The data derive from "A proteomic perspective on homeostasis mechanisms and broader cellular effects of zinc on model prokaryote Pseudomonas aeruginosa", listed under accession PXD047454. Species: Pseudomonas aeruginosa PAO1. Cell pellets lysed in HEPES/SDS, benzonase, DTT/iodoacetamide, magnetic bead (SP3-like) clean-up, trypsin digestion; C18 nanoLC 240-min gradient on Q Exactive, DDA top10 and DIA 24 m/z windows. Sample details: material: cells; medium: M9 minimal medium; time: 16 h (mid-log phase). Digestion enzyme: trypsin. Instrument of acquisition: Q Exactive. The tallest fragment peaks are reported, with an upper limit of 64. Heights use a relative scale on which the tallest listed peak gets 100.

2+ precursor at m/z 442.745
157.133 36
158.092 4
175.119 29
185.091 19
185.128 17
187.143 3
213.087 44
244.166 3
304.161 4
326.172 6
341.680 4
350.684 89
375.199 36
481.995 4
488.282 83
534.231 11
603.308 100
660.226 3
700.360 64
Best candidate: LAPDIAER - firm
PTMs: none; Chemical formula: C38H65N11O13; Calculated mass: 883.4763 Da; Share of listed intensity explained: 96%; Backbone bonds with an ion: 6 of 7; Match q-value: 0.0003; Observed mass: 883.475 Da; Order not shown by the fragments: L1-A2
Annotation: 157.133 a2; 158.092 y1-NH3; 175.119 y1; 185.091 int PD-CO; 185.128 b2; 213.087 int PD; 304.161 y2; 326.172 int PDI; 341.680 y6-H2O++; 350.684 y6++; 375.199 y3; 488.282 y4; 603.308 y5; 700.360 y6